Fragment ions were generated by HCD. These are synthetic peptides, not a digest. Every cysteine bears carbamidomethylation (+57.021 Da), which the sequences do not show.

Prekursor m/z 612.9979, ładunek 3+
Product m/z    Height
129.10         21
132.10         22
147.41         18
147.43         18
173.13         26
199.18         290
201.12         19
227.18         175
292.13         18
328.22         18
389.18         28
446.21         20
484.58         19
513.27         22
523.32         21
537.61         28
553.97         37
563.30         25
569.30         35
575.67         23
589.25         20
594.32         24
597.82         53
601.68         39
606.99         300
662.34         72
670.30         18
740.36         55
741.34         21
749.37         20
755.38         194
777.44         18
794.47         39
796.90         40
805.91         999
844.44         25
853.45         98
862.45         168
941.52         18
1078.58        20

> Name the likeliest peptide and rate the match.
LLTWELRLAAHSGPCL 99%

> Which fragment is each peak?
132.10 y1, 199.18 a2, 227.18 b2, 292.13 y2, 328.22 b3, 389.18 y3, 446.21 y4, 537.61 y14+++, 597.82 y11++, 606.99 parent-H2O+++, 662.34 y12++, 670.30 y6, 741.34 y7, 755.38 y13++, 796.90 y14-H2O++, 805.91 y14++, 844.44 b15-H2O++, 853.45 b15++, 862.45 y15++